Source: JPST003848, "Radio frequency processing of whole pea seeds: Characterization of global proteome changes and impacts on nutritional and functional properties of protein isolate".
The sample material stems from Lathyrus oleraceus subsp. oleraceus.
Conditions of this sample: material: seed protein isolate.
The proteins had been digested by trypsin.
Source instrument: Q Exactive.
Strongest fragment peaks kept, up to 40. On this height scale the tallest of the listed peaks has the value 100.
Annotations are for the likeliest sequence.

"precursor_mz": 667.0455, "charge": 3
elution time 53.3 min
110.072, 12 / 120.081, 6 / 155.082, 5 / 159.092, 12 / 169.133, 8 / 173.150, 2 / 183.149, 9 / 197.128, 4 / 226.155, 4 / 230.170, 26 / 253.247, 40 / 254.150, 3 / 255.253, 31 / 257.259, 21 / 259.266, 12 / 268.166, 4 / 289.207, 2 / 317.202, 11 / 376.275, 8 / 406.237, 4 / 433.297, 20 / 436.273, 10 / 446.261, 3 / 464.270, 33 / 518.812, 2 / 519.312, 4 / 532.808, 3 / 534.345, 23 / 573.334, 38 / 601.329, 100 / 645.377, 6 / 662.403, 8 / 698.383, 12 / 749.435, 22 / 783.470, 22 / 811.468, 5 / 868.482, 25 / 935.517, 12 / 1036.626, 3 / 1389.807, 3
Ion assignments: y1 = 376.275 | y2 = 433.297 | y3 = 534.345 | y4 = 662.403 | y5 = 749.435 | y6 = 935.517 | b1 = 317.202 | b2 = 464.270 | b3 = 601.329 | b4 = 698.383 | b5 = 811.468 | b5++ = 406.237 | b6 = 868.482 | b8++ = 532.808 | y4-NH3 = 645.377 | b2-H2O = 446.261 | a1 = 289.207 | a2 = 436.273 | a3 = 573.334 | a5 = 783.470 | internal-GP = 155.082 | internal-PV-CO = 169.133 | internal-PV = 197.128 | internal-GPV = 254.150 | internal-PLG = 268.166 | imm(H) = 110.072 | imm(F) = 120.081 | imm(W) = 159.092 | cleaved tag = 230.170
Peptide: (tmt)-SFHPLGPVWSQTGK(tmt) (0.99)
PTMs: a TMT 6/10/11-plex tag on the N-terminus and a TMT 6/10/11-plex tag on K14 | Molecular formula: C88[13C]8H145N21[15N]2O23 | Share of listed intensity explained: 77% | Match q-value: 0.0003 | Precursor neutral mass: 1998.115 Da | Order taken from the database: P7-V8